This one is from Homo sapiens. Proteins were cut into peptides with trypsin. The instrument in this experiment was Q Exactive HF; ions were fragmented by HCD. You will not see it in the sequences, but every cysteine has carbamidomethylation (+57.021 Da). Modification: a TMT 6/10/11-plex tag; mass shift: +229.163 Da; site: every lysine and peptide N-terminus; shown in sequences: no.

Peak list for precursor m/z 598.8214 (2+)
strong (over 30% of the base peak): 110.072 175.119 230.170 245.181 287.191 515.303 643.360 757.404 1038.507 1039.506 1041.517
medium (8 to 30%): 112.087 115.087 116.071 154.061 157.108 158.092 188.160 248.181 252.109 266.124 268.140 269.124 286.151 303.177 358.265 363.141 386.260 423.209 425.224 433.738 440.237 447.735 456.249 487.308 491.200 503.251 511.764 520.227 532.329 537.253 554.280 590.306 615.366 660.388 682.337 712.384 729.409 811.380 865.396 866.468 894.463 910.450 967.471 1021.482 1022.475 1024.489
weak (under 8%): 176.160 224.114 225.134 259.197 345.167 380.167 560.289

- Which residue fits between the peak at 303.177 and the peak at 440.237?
  Measured gap 137.060 versus residue mass 137.059: a match to histidine (H).

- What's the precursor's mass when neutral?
  1195.628 Da. Working: subtract the proton mass 1.00728 from the m/z, then multiply by 2.

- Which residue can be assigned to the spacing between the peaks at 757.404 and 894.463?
  The observed gap, 137.059, agrees with the residue mass of histidine (H), 137.059.

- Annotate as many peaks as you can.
  175.119 = y1; 303.177 = y2; 440.237 = y3; 554.280 = y4; 682.337 = y5; 811.380 = y6; 910.450 = y7; 287.191 = b1; 386.260 = b2; 515.303 = b3; 643.360 = b4; 757.404 = b5; 894.463 = b6; 447.735 = b6++; 511.764 = b7++; 157.108 = y1-H2O; 158.092 = y1-NH3; 286.151 = y2-NH3; 423.209 = y3-NH3; 537.253 = y4-NH3; 503.251 = b7-NH3++; 259.197 = a1; 358.265 = a2; 487.308 = a3; 615.366 = a4; 729.409 = a5; 866.468 = a6; 590.306 = precursor-NH3++; 224.114 = NH-CO internal; 252.109 = NH internal; 266.124 = HQ internal; 380.167 = QNH internal; 110.072 = immonium H; 112.087 = immonium R-NH3; 230.170 = intact tag

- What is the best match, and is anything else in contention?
  - GVEQNHQR (prob. 0.99)

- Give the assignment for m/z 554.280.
  That peak, m/z 554.280, is y4: the last 4 residues (NHQR), charge 1+.

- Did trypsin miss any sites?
  Missed cleavages: none.

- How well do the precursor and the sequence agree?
  The calculated m/z comes out at 598.8203, for an error of +1.8 ppm.